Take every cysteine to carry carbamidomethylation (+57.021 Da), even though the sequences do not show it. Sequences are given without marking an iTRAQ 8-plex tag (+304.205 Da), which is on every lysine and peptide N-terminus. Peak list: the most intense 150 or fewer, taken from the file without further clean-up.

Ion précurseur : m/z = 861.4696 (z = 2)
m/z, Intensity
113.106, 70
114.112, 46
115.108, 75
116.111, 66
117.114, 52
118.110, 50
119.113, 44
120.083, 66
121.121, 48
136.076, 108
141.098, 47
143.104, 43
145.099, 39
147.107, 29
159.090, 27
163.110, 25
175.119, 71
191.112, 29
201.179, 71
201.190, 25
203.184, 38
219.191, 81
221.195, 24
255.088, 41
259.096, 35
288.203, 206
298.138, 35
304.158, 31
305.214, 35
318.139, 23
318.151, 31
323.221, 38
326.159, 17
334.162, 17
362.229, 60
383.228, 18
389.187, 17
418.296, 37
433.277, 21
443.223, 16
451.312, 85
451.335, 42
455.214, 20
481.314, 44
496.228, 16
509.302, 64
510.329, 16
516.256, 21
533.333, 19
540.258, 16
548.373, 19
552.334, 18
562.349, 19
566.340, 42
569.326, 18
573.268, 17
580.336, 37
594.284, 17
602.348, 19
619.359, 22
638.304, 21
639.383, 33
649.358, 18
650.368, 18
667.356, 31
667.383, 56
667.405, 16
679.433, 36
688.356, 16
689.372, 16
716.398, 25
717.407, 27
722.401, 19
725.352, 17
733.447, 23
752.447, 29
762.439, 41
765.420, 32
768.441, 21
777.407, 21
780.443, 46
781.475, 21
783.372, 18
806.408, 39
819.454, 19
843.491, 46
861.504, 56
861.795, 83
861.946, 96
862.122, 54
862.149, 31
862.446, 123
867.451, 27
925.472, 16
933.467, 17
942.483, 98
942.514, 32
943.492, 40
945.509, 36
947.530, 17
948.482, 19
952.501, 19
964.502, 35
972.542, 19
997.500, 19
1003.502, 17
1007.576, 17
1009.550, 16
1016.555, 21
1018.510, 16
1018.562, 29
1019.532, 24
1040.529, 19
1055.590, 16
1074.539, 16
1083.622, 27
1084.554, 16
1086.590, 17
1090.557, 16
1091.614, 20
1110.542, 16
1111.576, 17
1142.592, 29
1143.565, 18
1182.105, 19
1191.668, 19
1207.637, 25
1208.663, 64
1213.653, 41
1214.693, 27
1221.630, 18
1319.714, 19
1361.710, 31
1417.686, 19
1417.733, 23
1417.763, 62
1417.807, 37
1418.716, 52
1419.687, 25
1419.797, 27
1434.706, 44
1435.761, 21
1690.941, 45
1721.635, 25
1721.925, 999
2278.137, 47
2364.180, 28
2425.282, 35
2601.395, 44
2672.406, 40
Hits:
1) GFASIPEAIEDIR | 99%
Modifications: only the fixed ones; Precursor error: -3.3 ppm; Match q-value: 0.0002; Observed mass: 1720.925 Da; Stretches of unproven order: P6-E7, A8-E10
Peaks accounted for:
1721.925: precursor
288.203: y2
942.483: y8
115.108: reporter
175.119: y1
113.106: reporter
116.111: reporter
509.302: b2
362.229: b1
667.383: b4
117.114: reporter
118.110: reporter
121.121: reporter
114.112: reporter
780.443: b5
481.314: a2
119.113: reporter
762.439: b5-18
1213.653: y11
943.492: y8 iso1
580.336: b3
305.214: whole tag
1142.592: y10
716.398: y6
1319.714: b10
552.334: a3
649.358: b4-18
925.472: y8-17
1055.590: y9

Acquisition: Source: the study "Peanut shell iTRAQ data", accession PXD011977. Biological source: Arachis hypogaea. Conditions of this sample: run type: fraction series; material: shell; extract: high-pH reversed-phase peptide fraction; itraq channels: mixed treatment conditions. The protease here was trypsin. Instrument = TripleTOF 5600.